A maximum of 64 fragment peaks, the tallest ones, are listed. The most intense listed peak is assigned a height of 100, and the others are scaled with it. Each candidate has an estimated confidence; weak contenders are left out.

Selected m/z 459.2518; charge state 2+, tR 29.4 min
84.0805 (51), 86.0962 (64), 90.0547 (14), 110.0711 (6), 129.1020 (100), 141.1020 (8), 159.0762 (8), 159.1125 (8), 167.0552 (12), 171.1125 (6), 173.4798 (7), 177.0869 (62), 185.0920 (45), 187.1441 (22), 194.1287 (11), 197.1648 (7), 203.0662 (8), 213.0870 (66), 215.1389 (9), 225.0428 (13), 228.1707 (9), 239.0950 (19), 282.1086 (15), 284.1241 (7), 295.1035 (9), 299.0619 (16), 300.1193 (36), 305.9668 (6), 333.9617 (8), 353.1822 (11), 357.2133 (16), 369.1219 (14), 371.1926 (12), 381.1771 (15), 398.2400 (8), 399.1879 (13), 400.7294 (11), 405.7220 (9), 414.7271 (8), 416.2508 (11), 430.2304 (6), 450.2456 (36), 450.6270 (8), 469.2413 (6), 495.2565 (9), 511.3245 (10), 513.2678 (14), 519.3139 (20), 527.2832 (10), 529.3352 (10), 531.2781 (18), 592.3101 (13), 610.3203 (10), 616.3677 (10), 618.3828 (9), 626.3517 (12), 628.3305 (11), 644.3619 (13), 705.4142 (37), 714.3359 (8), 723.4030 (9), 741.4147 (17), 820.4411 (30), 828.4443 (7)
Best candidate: PDSVKTISA (confident)
Modifications: none | Chemical formula: C39H68N10O15 | Calculated mass: 916.4866 Da | Mass error: +2.7 ppm | Explained intensity: 61% | Bond coverage: 8 of 8 | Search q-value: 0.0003 | Source protein: Dihydropyrimidinase-related protein 2 (DPYSL2, Q16555) | Position in protein: 414-422 | Organism: Homo sapiens | Order not shown by the fragments: none
Fragment annotation:
  84.0805 Imm-K-NH3
  86.0962 Imm-L/I
  90.0547 y1
  159.0762 y2-H2O
  177.0869 y2
  185.0920 a2
  187.1441 internal TI-CO
  203.0662 internal DS
  213.0870 b2
  215.1389 internal TI
  228.1707 internal VK
  282.1086 b3-H2O
  300.1193 b3
  371.1926 a4
  381.1771 b4-H2O
  399.1879 b4
  405.7220 b8-H2O^2+
  414.7271 b8^2+
  416.2508 internal SVKT
  430.2304 internal DSVK
  450.2456 precursor-H2O^2+
  519.3139 y5
  527.2832 b5
  610.3203 b6-H2O
  618.3828 y6
  628.3305 b6
  705.4142 y7
  723.4030 b7-H2O
  741.4147 b7
  820.4411 y8
  828.4443 b8

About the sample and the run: The sample was obtained from Homo sapiens. Conditions of this sample: run type: fraction series; strain: SK-N-MC expressing HLA-A*02:01; material: cells; health: Ewing sarcoma; treatment: interferon gamma; dose: 100 IU/mL; time: 24 h; extract: HLA class I peptides (bb7.2 immunoprecipitation); fraction: 2. Measurement was carried out with no protease digestion. MS instrument: Orbitrap Fusion | fragmentation: HCD.